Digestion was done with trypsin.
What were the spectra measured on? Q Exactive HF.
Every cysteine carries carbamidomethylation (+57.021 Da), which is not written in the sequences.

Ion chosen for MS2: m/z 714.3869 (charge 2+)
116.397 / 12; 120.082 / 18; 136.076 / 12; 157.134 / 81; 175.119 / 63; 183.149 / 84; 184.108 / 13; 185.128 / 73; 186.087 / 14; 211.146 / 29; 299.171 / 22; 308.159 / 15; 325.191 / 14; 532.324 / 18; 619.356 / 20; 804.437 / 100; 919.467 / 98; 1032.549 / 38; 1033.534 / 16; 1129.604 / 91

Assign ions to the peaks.
804.44: y7
919.47: y8
1129.60: y10
183.15: int PL-28
157.13: a2
185.13: b2
175.12: y1
1032.55: y9
211.15: int PL
299.17: b3
619.36: y5
120.08: imm(F)
532.32: y4
186.09: int AN

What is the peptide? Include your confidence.
1) LANPLDGQSPFLR: confident

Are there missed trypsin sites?
None.

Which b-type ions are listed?
b2 and b3.

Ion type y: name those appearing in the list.
y1, y4, y5, y7, y8, y9 and y10.

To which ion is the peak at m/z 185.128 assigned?
m/z 185.128 = b2; the first 2 residues (LA), charge 1+.